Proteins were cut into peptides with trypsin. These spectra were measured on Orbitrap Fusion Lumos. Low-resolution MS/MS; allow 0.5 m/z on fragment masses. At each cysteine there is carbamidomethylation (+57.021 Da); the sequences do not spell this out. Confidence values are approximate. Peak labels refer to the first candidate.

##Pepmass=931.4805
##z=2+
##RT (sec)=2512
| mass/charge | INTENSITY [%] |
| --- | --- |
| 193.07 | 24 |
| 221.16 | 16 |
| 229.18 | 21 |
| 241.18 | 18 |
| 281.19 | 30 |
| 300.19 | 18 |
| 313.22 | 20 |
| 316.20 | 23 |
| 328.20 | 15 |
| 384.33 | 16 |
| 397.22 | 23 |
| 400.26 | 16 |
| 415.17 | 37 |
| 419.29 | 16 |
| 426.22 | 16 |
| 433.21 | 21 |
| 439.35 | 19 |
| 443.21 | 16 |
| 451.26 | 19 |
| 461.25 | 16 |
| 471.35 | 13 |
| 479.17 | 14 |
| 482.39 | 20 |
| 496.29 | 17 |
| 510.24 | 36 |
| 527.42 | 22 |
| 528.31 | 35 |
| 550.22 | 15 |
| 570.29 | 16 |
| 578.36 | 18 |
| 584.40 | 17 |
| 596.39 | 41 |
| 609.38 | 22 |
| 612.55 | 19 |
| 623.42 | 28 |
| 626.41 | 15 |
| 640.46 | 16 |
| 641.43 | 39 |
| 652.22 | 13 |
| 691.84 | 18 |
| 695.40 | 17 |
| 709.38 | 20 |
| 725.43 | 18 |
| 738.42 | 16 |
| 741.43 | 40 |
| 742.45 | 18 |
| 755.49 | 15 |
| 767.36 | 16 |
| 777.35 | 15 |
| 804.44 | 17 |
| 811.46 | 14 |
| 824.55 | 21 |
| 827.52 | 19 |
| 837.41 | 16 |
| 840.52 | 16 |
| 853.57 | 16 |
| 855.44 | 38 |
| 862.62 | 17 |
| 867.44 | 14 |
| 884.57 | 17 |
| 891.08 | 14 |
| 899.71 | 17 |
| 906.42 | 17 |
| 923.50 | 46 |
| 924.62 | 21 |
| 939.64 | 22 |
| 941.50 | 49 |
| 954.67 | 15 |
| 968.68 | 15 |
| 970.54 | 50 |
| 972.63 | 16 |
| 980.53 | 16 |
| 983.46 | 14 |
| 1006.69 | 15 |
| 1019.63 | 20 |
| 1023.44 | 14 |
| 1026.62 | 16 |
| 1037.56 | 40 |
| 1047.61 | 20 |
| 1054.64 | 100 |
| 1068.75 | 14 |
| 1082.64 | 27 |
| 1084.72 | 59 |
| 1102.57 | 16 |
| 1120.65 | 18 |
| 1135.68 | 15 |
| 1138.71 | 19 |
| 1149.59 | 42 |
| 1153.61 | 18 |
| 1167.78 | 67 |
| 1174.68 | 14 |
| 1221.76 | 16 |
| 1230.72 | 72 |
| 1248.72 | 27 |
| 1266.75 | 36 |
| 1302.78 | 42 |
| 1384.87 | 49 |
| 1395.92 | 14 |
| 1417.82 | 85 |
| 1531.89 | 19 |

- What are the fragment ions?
  281.19 y2 +YV | 596.39 y5 +EEG | 695.40 y6 +V | 1221.76 y11 | 328.20 b5 | 415.17 b6 +S | 528.31 b7 +L | 641.43 b8 +L | 755.49 b9 +N | 941.50 b11 +GE | 1054.64 b12 +L | 1167.78 b13 +L | 1266.75 b14 +V | 1395.92 b15 +E | 397.22 b6-18 | 510.24 b7-18 | 623.42 b8-18 | 738.42 b9-17 | 1037.56 b12-17 | 1149.59 b13-18 | 1248.72 b14-18 | 229.18 a4 | 300.19 a5 | 1026.62 a12

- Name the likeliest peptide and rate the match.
  GAAGASLLNGELLVEEGYV
Probability correct: 0.99

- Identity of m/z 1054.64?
  The m/z 1054.64 peak is b12, meaning the first 12 residues (GAAGASLLNGEL), charge 1+.

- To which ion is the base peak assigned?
  The signal at m/z 1054.64 corresponds to b12, namely the first 12 residues (GAAGASLLNGEL), charge 1+.